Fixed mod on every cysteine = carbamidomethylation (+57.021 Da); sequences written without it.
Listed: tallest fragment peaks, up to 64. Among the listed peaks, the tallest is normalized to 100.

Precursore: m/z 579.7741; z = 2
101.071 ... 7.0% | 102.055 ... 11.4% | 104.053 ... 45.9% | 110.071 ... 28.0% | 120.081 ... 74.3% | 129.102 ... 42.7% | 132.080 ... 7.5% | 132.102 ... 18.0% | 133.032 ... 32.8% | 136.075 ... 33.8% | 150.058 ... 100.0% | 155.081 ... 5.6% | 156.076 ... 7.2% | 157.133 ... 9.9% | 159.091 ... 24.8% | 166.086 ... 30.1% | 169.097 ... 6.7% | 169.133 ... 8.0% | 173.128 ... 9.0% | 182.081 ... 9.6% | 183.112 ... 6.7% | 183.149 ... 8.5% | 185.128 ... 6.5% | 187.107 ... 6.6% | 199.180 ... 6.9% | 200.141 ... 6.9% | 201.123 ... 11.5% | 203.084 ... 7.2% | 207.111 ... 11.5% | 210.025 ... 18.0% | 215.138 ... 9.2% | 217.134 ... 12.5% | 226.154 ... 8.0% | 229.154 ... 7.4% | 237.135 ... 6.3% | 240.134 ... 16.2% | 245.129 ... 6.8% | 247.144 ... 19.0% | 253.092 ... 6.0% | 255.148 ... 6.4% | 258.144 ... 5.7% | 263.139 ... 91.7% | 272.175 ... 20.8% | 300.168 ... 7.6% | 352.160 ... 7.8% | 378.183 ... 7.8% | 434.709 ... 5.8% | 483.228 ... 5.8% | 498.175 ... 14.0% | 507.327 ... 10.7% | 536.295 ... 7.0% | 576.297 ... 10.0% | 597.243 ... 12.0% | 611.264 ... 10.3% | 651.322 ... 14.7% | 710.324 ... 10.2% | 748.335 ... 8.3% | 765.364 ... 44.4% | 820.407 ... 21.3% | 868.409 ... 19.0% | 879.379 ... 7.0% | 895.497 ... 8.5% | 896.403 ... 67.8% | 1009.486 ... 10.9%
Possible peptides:
* WIVHDGGMLM - 99%
Elemental formula: C52H79N13O13S2 | Calculated mass: 1157.5362 Da | Intensity explained: 45% | Backbone bonds with an ion: 6 of 9 | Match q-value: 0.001 | Cleavage: one end was not made by the enzyme | Order not shown by the fragments: W1-I2, V3-H4
Interpreted peaks:
mz,ion
104.053,immonium M
110.071,immonium H
150.058,y1+
159.091,immonium W
237.135,internal VH
245.129,y2-H2O+
253.092,internal HD
263.139,y2+
272.175,a2+
300.168,b2+
352.160,internal VHD
536.295,b4+
651.322,b5+
765.364,b7+
868.409,a8+
896.403,b8+
1009.486,b9+

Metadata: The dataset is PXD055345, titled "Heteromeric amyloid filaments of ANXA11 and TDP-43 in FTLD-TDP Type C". Taxonomy: Homo sapiens. The sample: material: prefrontal cortex, sarkosyl-insoluble filament extract; clinical group: FTLD-TDP type C; extract: sarkosyl-insoluble, chymotrypsin digest; fraction: 1. Enzymatic digestion was performed using chymotrypsin. Tandem mass spectra were obtained on Q Exactive Plus by means of HCD fragmentation.